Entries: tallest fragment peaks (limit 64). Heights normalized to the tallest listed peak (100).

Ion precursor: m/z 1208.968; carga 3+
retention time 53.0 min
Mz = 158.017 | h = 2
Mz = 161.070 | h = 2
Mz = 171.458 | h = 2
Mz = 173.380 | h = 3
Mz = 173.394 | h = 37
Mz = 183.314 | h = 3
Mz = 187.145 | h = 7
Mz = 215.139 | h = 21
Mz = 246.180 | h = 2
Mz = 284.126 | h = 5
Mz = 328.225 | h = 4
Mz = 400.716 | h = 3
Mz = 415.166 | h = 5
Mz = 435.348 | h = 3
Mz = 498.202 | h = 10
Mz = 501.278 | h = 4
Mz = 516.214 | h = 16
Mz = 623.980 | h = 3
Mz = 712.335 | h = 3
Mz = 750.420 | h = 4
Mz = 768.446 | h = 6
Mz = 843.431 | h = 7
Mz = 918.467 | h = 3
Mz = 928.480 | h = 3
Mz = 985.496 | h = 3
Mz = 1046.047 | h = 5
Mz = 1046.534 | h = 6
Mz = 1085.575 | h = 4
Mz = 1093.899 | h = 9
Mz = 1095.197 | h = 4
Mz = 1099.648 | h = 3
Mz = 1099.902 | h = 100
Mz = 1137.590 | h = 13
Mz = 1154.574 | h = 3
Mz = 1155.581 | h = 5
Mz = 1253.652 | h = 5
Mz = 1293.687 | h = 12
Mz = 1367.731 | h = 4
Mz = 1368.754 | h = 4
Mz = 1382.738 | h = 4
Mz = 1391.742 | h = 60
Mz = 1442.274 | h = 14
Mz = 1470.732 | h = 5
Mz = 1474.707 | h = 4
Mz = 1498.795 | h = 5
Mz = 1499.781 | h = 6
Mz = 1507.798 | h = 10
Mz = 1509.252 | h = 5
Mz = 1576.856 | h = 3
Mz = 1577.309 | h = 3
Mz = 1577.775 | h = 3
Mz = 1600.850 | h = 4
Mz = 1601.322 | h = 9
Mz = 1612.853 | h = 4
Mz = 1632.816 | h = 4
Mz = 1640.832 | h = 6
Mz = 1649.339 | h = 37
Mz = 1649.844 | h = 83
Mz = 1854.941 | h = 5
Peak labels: y_12 = 1474.707; y_14 +GT = 1632.816; y_24^2+ = 1293.687; y_26^2+ +PV = 1391.742; y_27^2+ +T = 1442.274; y_28^2+ +M = 1507.798; y_31^2+ +PGE = 1649.339; y_31^3+ = 1099.902; y_32^3+ +I = 1137.590; b_2 +TL = 215.139; b_3 +I = 328.225; b_8 = 843.431; b_14 = 1367.731; y_19-NH3^2+ = 1085.575; y_26-H2O^2+ = 1382.738; y_28-H2O^2+ = 1498.795; y_31-NH3^2+ = 1640.832; a_2 = 187.145; internal PGE = 284.126; internal PGEM = 415.166; internal PGEMT = 516.214; y_31^2+ M+1 = 1649.844
Assignment: TLIPGEMTPVGGTIALTNIIGTHEPFVDQ(+0.98)FDVLK (low)
Precursor neutral mass: 3623.882 Da

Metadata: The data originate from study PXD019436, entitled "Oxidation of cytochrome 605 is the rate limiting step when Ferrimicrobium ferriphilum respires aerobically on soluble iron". The sample was sourced from Ferrimicrobium acidiphilum DSM 19497. Recorded for this sample: run type: fraction series; strain: DSM 19497; material: cells; fraction: basic reverse phase fraction 03. The protease here was trypsin. Mass spectrometer: Orbitrap Fusion. Fragmentation method: HCD.